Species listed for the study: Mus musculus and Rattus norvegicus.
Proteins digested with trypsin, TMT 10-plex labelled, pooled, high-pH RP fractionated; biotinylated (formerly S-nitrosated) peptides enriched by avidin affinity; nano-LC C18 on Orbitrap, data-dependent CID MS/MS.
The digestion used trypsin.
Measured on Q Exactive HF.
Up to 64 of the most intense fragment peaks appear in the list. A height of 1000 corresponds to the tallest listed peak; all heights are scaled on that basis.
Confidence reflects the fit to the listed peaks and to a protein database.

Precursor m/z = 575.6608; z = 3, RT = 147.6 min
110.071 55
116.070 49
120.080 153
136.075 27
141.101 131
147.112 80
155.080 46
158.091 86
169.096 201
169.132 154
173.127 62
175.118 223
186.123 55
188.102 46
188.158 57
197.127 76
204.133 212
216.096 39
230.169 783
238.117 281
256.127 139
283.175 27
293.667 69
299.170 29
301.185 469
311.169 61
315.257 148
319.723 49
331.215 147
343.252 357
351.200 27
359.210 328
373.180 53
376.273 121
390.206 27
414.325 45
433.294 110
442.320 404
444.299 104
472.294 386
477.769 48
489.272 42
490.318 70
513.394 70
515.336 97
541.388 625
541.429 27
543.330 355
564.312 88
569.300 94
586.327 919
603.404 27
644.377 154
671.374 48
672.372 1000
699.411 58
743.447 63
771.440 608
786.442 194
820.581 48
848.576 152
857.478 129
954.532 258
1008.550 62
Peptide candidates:
1. (tmt)-ELAEVPASIPVNTR (99%)
Mods: a TMT 6/10/11-plex tag on the N-terminus
Elemental formula: C73[13C]4H130N19[15N]O24
Share of listed intensity explained: 66%
Backbone bonds with an ion: 12 of 13
Precursor neutral mass: 1723.961 Da
Order not shown by the fragments: N12-T13
Ions assigned: y1 = 175.12, y3 = 390.21, y4 = 489.27, y5 = 586.33, y5^2+ = 293.67, y6 = 699.41, y7 = 786.44, y8 = 857.48, y9 = 954.53, y9^2+ = 477.77, b1 = 359.21, b2 = 472.29, b3 = 543.33, b4 = 672.37, b5 = 771.44, y1-NH3 = 158.09, y3-NH3 = 373.18, y5-NH3 = 569.30, b8-H2O = 1008.55, a1 = 331.22, a2 = 444.30, a3 = 515.34, a4 = 644.38, a5 = 743.45, PA-CO internal = 141.10, PA internal = 169.10, VP-CO internal = 169.13, NT-CO internal = 188.10, VP internal = 197.13, NT internal = 216.10, PAS-H2O internal = 238.12, PAS internal = 256.13, PVN internal = 311.17, cleaved tag = 230.17